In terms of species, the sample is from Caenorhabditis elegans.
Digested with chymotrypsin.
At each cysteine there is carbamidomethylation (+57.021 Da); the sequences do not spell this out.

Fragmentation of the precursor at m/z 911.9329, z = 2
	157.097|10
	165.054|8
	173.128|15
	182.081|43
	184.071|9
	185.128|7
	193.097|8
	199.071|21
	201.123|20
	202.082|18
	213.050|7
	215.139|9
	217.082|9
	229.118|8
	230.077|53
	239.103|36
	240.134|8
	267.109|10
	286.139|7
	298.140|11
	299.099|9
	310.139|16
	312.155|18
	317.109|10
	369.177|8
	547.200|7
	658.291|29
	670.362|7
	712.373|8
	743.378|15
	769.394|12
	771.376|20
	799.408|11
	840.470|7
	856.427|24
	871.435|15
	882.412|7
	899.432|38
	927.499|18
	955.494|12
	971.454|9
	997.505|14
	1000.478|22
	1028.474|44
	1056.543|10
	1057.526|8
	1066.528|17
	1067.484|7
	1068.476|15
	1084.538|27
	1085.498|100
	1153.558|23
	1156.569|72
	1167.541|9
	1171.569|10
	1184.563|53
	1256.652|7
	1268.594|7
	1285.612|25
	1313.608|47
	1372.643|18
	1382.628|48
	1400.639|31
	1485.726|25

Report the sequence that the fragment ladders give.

The 2+ precursor ion, m/z 911.9329, has neutral mass 1821.851 Da.

y ladder from the C-terminus, baseline water + proton = 19.018:
y1 182.081: +163.063 = Y
y2 239.103: +57.022 = G
y3 310.139: +71.036 = A
Taking the last y ion from MH+ leaves 1512.72 = an unassigned stretch

b series (read from the N-terminus; start 1.007, a proton):
b2 230.077: +229.070 = a gap, perhaps D + N
b3 317.109: +87.032 = S
b? 658.291: +341.182 = an unassigned stretch
b? 771.376: +113.085 = L/I
b? 899.432: +128.056 = Q
b? 1028.474: +129.042 = E
b? 1085.498: +57.024 = G
b? 1184.563: +99.065 = V
b? 1313.608: +129.045 = E
b? 1400.639: +87.031 = S

From b 1400.639, y 310.139 and the neutral mass: 113.09 = L/I

The steps fix [229.070 Da]S[341.182 Da]LQEGVESLAGY, where a mass stands for residues that they leave open. L is written for L/I.

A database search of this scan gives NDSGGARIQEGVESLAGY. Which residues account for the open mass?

229.070 Da is ND, whose residues add up to 229.070.
341.182 Da is GGAR, whose residues add up to 341.181.
The whole peptide comes to 1821.849 Da, against 1821.851 measured.

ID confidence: confident, 99%
Peak assignments: int(GV) (157.097) | int(SL-CO) (173.128) | y1 (182.081) | int(LA) (185.128) | int(ES-H2O) (199.071) | int(SL) (201.123) | a2 (202.082) | b2-NH3 (213.050) | int(ES) (217.082) | int(VE) (229.118) | b2 (230.077) | y2 (239.103) | int(EGV) (286.139) | b3-H2O (299.099) | y3 (310.139) | b3 (317.109) | b7 (658.291) | a8 (743.378) | b8 (771.376) | a9 (871.435) | b9-NH3 (882.412) | b9 (899.432) | a10 (1000.478) | b10 (1028.474) | b11-H2O (1067.484) | b11-NH3 (1068.476) | b11 (1085.498) | a12 (1156.569) | b12-NH3 (1167.541) | b12 (1184.563) | a13 (1285.612) | b13 (1313.608) | a14 (1372.643) | b14-H2O (1382.628) | b14 (1400.639)